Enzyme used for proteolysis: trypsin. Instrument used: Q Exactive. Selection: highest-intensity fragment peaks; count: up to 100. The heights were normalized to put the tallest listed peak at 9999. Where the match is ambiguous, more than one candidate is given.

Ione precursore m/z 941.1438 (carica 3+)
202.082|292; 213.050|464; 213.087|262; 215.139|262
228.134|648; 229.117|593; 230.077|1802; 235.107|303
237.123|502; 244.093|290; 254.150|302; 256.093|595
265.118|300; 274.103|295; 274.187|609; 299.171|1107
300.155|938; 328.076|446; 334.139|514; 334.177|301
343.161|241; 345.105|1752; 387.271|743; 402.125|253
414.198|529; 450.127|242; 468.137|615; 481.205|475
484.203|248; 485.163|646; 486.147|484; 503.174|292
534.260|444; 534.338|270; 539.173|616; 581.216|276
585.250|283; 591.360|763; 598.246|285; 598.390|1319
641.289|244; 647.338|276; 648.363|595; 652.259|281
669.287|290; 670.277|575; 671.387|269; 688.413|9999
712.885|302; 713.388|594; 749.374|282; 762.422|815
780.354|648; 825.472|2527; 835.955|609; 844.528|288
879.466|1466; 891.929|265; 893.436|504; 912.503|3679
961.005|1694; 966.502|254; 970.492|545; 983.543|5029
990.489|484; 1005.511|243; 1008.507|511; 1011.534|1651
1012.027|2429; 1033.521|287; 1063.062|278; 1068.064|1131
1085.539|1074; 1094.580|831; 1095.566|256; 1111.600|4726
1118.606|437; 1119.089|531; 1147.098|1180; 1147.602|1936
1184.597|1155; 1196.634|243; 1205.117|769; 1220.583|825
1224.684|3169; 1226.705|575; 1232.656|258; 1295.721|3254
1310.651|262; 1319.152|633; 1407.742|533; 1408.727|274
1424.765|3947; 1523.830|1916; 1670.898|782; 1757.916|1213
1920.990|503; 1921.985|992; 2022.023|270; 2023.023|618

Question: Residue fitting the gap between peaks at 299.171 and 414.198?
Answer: The difference is 115.027, which corresponds to aspartate (D), residue mass 115.027.

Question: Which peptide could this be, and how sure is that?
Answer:
- AINDDGTLTYSFVEALQASHPGFIVR 99%

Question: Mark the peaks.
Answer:
* 688.41 = y6
* 983.54 = y9
* 1111.60 = y10
* 1424.77 = y13
* 912.50 = y8
* 1295.72 = y12
* 1224.68 = y11
* 825.47 = y7
* 1012.03 = y18^2+i
* 1147.60 = y21^2+i
* 1523.83 = y14
* 230.08 = int(ND)
* 345.11 = int(NDD)
* 961.01 = y17^2
* 1011.53 = y18^2
* 879.47 = y16^2
* 1147.10 = y21^2
* 1068.06 = y19^2
* 299.17 = b3
* 1921.99 = y17+i
* 300.16 = int(VEA)
* 1094.58 = y10-NH3
* 762.42 = y14^2
* 1670.90 = y15
* 591.36 = y5
* 387.27 = y3
* 228.13 = int(IN)
* 1319.15 = y24^2
* 274.19 = y2
* 835.96 = y15^2
* 256.09 = int(DGT-H2O)
* 648.36 = y12^2
* 229.12 = int(VE)
* 1407.74 = y13-NH3
* 414.20 = b4
* 1920.99 = y17
* 237.12 = int(TY-CO)
* 235.11 = int(SF)
* 712.89 = y13^2
* 334.18 = int(SFV)
* 265.12 = int(TY)
* 274.10 = int(DGT)
* 202.08 = int(ND-CO)
* 669.29 = b7-H2O
* 534.34 = y4
* 671.39 = y6-NH3
* 215.14 = int(TL)
* 402.13 = int(NDDG)
* 343.16 = int(IND)

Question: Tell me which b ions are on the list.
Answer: b3 and b4.

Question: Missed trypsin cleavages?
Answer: Zero missed sites.

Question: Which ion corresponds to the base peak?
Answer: What appears at m/z 688.413 is y6, namely the last 6 residues (PGFIVR), charge 1+.

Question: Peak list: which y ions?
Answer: y2, y3, y4, y5, y6, y7, y8, y9, y10, y11, y12, y13, y14, y15, y16, y17, y18, y19, y21 and y24.